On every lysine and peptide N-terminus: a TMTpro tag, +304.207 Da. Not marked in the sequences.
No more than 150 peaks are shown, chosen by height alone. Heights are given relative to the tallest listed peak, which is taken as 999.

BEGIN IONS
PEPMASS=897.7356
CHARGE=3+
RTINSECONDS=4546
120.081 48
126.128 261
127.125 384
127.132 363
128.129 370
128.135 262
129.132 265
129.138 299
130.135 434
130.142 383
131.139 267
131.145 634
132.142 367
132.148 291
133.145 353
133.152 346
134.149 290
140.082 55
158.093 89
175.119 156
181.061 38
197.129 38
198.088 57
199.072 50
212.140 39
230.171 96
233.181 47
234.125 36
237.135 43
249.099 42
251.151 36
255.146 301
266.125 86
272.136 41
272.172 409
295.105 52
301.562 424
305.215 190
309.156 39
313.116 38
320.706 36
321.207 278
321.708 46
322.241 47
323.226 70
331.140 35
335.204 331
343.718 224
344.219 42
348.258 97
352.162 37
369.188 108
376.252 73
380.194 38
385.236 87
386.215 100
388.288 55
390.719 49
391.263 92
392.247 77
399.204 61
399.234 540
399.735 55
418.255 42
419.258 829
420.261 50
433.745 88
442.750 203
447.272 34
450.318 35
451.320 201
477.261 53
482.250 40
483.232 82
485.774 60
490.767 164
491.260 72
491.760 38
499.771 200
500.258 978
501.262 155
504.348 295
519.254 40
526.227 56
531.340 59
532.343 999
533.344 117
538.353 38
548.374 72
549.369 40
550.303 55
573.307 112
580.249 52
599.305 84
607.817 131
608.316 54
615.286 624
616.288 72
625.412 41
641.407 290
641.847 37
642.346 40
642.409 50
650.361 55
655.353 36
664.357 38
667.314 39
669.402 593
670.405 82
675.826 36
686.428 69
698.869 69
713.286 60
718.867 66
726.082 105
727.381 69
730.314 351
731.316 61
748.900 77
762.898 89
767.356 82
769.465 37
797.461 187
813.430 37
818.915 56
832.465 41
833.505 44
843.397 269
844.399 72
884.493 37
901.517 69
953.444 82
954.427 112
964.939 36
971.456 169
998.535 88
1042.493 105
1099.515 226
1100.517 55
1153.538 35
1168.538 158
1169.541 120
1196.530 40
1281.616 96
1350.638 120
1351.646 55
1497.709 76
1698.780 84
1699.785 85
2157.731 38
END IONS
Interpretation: NLHQSNFS(ph)LS(ph)GAQIDDNNPR
Confidence in the match: 0.99
Could also be: nothing close
Chemical formula: C100[13C]7H170N32[15N]2O43P2
Intensity explained: 77%
Taxon: Mus musculus
Observed mass: 2690.185 Da
Peak annotations:
- 120.081: Imm-F
- 126.128: tag reporter
- 127.125: tag reporter
- 127.132: tag reporter
- 128.129: tag reporter
- 128.135: tag reporter
- 129.132: tag reporter
- 129.138: tag reporter
- 130.135: tag reporter
- 130.142: tag reporter
- 131.139: tag reporter
- 131.145: tag reporter
- 132.142: tag reporter
- 132.148: tag reporter
- 133.145: tag reporter
- 133.152: tag reporter
- 134.149: tag reporter
- 158.093: y1-17
- 175.119: y1
- 251.151: LH internal
- 255.146: y2-17
- 266.125: HQ internal
- 272.172: y2
- 305.215: cleaved tag
- 335.204: b3(2+)
- 369.188: y3-17
- 386.215: y3
- 390.719: b4-17(2+)
- 391.263: a1
- 399.234: b4(2+)
- 399.735: b4(2+)+i
- 419.258: b1
- 420.261: b1+i
- 433.745: b5-18(2+)
- 442.750: b5(2+)
- 482.250: y4-18
- 483.232: y4-17
- 490.767: b6-18(2+)
- 491.260: b6-17(2+)
- 491.760: b6-17(2+)+i
- 499.771: b6(2+)
- 500.258: y4
- 501.262: y4+i
- 504.348: a2
- 532.343: b2
- 533.344: b2+i
- 573.307: b7(2+)
- 607.817: b8-98(2+)
- 608.316: b8-98(2+)+i
- 615.286: y5
- 616.288: y5+i
- 641.407: a3
- 642.409: a3+i
- 664.357: b9-98(2+)
- 669.402: b3
- 670.405: b3+i
- 713.286: y6-17
- 730.314: y6
- 731.316: y6+i
- 769.465: a4
- 797.461: b4
- 843.397: y7
- 844.399: y7+i
- 884.493: b5
- 953.444: y8-18
- 954.427: y8-17
- 971.456: y8
- 998.535: b6
- 1042.493: y9
- 1099.515: y10
- 1100.517: y10+i
- 1168.538: y11-98
- 1169.541: y11-98+i
- 1281.616: y12-98

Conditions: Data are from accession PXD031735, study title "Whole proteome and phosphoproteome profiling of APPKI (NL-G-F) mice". The biological source of the sample is Mus musculus. The sample: material: brain. The digestion used trypsin. MS instrument: Q Exactive HF | fragmentation: HCD.